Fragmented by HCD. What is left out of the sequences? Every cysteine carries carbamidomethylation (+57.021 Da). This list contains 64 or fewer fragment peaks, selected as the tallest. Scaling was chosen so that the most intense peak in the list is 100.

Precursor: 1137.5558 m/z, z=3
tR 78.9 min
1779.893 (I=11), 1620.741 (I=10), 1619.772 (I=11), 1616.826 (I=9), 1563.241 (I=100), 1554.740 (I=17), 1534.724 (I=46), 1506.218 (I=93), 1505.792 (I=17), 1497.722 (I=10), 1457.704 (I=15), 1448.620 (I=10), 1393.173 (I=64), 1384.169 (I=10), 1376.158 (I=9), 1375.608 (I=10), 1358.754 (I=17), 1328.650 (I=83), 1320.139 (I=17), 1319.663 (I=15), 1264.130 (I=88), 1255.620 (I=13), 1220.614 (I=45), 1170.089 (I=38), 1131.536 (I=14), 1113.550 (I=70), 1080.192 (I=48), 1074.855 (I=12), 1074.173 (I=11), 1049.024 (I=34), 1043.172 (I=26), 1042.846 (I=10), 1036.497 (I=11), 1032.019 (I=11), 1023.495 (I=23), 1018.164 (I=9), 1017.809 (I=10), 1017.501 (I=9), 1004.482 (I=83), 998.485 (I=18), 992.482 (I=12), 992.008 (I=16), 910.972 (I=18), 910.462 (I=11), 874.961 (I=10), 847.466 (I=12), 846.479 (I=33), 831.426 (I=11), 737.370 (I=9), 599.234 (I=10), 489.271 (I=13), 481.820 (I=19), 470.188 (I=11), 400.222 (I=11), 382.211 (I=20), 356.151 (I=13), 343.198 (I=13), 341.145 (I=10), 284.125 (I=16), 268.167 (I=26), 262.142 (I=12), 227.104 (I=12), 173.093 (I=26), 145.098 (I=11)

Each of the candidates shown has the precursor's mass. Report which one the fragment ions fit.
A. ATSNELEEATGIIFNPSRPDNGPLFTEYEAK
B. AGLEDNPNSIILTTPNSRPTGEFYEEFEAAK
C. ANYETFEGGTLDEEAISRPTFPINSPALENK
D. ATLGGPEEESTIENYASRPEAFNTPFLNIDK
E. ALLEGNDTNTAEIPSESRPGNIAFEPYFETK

(D)
Tally of matched b and y ions: 2 for A, 1 for B, 0 for C, 23 for D and 2 for E.

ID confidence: near certain
Annotation:
ion	m/z
y2 +DK	262.142
y4 +NI	489.271
y7 +PFL	846.479
y13	1505.792
y14++ +R	831.426
y15++ +S	874.961
y16++ +A	910.462
y17++ +Y	992.008
y18++ +N	1049.024
y19++ +E	1113.550
y20++ +I	1170.089
y21++ +T	1220.614
y22++ +S	1264.130
y23++ +E	1328.650
y24++ +E	1393.173
y25++ +E	1457.704
y26++ +P	1506.218
y27++ +G	1534.724
y28++ +G	1563.241
y29++ +L	1619.772
y29+++	1080.192
b2 +AT	173.093
b4 +LG	343.198
b5 +G	400.222
y22-NH3++	1255.620
y23-H2O++	1319.663
y23-NH3++	1320.139
y24-H2O++	1384.169
y26-NH3++	1497.722
y28-NH3++	1554.740
b3-H2O	268.167
b5-H2O	382.211
a2	145.098
prec-H2O+++	1131.536
int(PE)	227.104
int(GPE)	284.125
int(GGPE)	341.145